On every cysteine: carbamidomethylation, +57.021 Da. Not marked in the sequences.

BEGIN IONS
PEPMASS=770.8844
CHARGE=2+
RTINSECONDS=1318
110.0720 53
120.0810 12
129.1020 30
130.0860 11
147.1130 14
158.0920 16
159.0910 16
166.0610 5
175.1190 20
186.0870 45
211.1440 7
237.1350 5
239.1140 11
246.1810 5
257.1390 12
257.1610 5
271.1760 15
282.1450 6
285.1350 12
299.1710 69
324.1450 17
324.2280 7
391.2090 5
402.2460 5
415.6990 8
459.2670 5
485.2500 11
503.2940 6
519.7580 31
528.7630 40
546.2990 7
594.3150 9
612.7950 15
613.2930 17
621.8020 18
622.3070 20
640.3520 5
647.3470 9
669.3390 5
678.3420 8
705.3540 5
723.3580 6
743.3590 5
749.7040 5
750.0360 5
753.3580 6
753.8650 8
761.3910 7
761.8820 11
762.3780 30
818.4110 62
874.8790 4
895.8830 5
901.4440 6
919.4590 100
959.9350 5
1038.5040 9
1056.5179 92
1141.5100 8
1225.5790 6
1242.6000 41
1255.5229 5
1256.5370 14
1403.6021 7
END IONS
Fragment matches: 110.0720 H immonium, 158.0920 a2, 159.0910 W immonium, 175.1190 y1, 186.0870 b2, 239.1140 internal-HT, 257.1610 y2-NH3, 271.1760 a3, 282.1450 b3-NH3, 299.1710 b3, 324.1450 internal-WH, 402.2460 y3, 459.2670 y4, 485.2500 b4, 519.7580 y10-H2O²⁺, 528.7630 y10²⁺, 546.2990 y5, 594.3150 a5, 612.7950 y11-H2O²⁺, 613.2930 y11-NH3²⁺, 621.8020 y11²⁺, 622.3070 b5, 647.3470 y6, 669.3390 y12-H2O²⁺, 678.3420 y12²⁺, 723.3580 b6, 761.3910 y7, 761.8820 p-H2O²⁺, 762.3780 p-NH3²⁺, 818.4110 y8, 901.4440 y9-H2O, 919.4590 y9, 1038.5040 y10-H2O, 1056.5179 y10, 1225.5790 y11-NH3, 1242.6000 y11
Match: NALWHTGNTSGQVR
Assignment confidence: very strong
Precursor mass error: +0.0 ppm
Share of listed intensity explained: 79%
Backbone bonds with an ion: 11 of 13
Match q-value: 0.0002
Precursor neutral mass: 1539.754 Da

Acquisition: The digestion used trypsin. Data acquired on Q Exactive HF-X.